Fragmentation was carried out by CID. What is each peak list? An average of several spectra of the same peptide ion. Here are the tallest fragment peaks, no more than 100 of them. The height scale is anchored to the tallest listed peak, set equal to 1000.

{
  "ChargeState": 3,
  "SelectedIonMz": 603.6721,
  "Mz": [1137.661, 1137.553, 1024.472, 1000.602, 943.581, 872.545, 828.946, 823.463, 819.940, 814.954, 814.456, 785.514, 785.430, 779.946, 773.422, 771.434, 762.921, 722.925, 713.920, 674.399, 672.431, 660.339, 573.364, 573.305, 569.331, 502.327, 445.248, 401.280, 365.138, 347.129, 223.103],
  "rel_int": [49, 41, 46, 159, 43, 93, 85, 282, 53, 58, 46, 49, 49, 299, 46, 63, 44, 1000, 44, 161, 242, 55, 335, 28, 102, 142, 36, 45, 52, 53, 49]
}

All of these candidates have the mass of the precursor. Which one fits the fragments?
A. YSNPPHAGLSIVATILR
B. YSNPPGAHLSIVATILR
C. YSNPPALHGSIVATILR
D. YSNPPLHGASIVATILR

Answer: D

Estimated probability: 99%
Assignments: a2 = 223.103; b3-H2O = 347.129; b3 = 365.138; y3 = 401.280; int. PPLH = 445.248; y4 = 502.327; y11(2+) = 569.331; int. PPLHGA = 573.305; y5 = 573.364; y6 = 672.431; y13(2+) = 674.399; y14-H2O(2+) = 713.920; y14(2+) = 722.925; y15-NH3(2+) = 771.434; y15(2+) = 779.946; y7 = 785.514; y16-H2O(2+) = 814.456; y16-NH3(2+) = 814.954; y16(2+) = 823.463; y8 = 872.545; y9 = 943.581; y10 = 1000.602; b10 = 1024.472; b11 = 1137.553; y11 = 1137.661